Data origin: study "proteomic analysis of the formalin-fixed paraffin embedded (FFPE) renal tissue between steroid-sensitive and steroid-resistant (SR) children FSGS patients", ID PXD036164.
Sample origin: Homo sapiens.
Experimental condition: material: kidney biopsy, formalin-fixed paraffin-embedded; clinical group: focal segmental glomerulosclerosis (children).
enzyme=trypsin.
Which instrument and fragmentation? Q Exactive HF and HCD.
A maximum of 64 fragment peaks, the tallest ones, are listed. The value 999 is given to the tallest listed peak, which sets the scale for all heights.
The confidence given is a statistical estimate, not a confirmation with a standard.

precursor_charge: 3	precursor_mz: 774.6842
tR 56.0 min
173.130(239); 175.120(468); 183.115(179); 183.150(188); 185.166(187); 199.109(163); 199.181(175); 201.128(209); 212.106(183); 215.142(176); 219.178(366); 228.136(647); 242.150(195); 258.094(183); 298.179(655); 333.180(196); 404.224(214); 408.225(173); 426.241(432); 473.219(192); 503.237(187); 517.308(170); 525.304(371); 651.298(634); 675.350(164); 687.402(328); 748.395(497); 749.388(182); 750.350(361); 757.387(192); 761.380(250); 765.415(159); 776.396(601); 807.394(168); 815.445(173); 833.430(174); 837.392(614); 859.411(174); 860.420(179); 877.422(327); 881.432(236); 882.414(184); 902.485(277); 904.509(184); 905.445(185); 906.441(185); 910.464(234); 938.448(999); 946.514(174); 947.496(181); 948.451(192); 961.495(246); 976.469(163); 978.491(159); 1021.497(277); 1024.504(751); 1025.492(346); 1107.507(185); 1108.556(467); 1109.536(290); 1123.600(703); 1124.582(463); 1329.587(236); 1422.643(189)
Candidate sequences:
1. SAAC[+57.0215]LPC[+57.0215]FC[+57.0215]FGITSVC[+57.0215]QSTR, probability 90%
Mods: carbamidomethylation on C4, carbamidomethylation on C7, carbamidomethylation on C9 and carbamidomethylation on C16 | Molecular formula: C96H152N28O31S4 | Monoisotopic mass: 2321.0061 Da | Intensity explained: 21% | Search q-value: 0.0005 | Protein match: Basement membrane-specific heparan sulfate proteoglycan core protein (HSPG2, P98160) | Protein's organism: Homo sapiens | Measured neutral mass: 2321.031 Da
Marked peaks: 175.120 is y1, 212.106 is b3-H2O, 503.237 is b5, 651.298 is y5, 750.350 is y6, 837.392 is y7, 938.448 is y8, 1108.556 is y10